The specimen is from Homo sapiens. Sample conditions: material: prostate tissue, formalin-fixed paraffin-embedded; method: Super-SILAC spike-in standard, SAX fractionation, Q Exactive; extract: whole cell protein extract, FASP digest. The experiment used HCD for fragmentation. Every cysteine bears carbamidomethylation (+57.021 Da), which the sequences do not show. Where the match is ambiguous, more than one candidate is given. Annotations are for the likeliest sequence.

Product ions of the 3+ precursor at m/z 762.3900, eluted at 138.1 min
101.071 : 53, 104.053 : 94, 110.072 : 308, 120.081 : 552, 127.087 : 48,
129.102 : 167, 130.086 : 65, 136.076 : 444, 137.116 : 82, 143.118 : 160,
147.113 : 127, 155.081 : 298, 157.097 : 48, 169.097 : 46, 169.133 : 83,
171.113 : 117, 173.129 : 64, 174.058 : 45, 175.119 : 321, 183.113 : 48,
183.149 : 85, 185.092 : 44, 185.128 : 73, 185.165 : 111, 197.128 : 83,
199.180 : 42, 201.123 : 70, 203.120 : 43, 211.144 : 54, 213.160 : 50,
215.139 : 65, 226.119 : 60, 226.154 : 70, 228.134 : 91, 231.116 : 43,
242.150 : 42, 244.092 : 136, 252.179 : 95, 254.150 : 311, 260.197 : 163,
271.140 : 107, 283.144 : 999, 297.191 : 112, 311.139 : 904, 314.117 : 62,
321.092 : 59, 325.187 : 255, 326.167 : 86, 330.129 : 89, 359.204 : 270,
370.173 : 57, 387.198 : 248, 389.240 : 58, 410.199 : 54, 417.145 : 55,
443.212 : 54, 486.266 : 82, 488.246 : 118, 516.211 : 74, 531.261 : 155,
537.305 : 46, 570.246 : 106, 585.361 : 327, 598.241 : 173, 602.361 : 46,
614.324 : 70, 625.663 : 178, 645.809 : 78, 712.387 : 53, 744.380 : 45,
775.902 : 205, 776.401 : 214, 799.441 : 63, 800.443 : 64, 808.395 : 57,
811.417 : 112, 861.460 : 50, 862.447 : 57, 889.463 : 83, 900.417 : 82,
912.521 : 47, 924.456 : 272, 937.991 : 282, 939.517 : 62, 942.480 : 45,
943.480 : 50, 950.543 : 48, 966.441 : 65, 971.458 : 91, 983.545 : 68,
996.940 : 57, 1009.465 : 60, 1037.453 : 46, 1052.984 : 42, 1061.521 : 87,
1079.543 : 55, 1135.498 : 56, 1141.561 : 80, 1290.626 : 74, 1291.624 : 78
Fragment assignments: 147.113 = y1, 260.197 = y2, 389.240 = y3, 585.361 = y5, 942.480 = y8, 1079.543 = y9, 775.902 = y13++, 811.417 = y14++, 889.463 = y16++, 937.991 = y17++, 625.663 = y17+++, 311.139 = b2, 129.102 = y1-H2O, 130.086 = y1-NH3, 283.144 = a2, 228.134 = GVA internal, 254.150 = VPG internal, 325.187 = PIN internal, 101.071 = Imm-Q, 110.072 = Imm-H, 120.081 = Imm-F, 136.076 = Imm-Y, 776.401 = y13++ M+1, 943.480 = y8 M+1
Candidate sequences: {"FYVPGVAPINFHQNDPVEIK picked at isotope +1": 0.90}
Mods: none
Chemical formula: C108H158N26O29
Intensity explained: 48%
Source protein: Transmembrane 9 superfamily member 4 (TM9SF4, Q92544)
Species: Homo sapiens
Measured neutral mass: 2284.148 Da (M+1 peak)
Order taken from the database: F1-Y2, G5-V6, P8-F11, Q13-D15, P16-V17